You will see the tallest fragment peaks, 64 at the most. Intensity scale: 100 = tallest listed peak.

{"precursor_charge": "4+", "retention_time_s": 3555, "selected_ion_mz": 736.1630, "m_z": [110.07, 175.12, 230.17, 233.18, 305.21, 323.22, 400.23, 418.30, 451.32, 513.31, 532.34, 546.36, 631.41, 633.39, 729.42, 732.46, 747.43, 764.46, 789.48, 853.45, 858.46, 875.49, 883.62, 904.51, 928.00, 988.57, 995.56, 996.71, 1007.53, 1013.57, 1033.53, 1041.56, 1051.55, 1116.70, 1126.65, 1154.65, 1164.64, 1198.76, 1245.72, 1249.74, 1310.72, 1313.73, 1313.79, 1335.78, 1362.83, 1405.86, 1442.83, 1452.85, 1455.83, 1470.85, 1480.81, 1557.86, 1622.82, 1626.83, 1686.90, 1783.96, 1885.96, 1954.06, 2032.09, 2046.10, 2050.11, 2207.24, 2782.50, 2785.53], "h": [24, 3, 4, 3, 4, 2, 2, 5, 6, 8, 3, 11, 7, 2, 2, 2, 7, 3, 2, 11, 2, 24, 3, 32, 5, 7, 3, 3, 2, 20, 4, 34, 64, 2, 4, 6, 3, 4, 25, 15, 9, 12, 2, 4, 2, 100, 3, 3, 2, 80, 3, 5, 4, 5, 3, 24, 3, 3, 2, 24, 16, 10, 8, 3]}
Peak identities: 305.21 intact tag, 418.30 b1, 451.32 y1, 546.36 b2, 633.39 b3, 729.42 b4-H2O, 747.43 b4, 858.46 b5-NH3, 875.49 b5, 883.62 y2, 928.00 y11^2, 988.57 b6, 996.71 y3, 1198.76 y5, 1313.79 y6, 1442.83 y7, 1557.86 y8, 1686.90 y9, 1783.96 y10, 1954.06 y12, 2050.11 y13-NH3
Matches:
- [TMTpro]-IQSNQLVAPEDEDSDIK[TMTpro]K[TMTpro] (prob. 99%)
Elemental formula: C109[13C]21H216N26[15N]6O43
Theoretical neutral mass: 2940.6226 Da
Error: +0.1 ppm
Bonds covered: 16 of 17
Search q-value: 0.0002
Residues the ladder does not order: S14-D15
Likely co-fragmented peptide: [TMTpro]-NLVTGDHIPTPQDLPQR (3+), giving 175.12 y1, 400.23 y3, 513.31 y4, 532.34 b2, 631.41 b3, 732.46 b4, 789.48 b5, 853.45 y7, 904.51 b6, 1041.56 b7, 1051.55 y9, 1154.65 b8, 1164.64 y10

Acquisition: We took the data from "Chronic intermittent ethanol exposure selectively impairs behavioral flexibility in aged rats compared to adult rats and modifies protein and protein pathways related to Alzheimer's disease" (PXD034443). Origin (species): Rattus norvegicus. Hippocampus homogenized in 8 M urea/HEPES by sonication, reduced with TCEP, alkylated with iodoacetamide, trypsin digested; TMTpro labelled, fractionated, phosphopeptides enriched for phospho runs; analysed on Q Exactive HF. Conditions of this sample: material: hippocampus; time: aged (70 weeks old at start); tmt mix: ethanol gavage and water gavage rats; fraction: 22. Digest: trypsin. Note that the instrument was Q Exactive HF.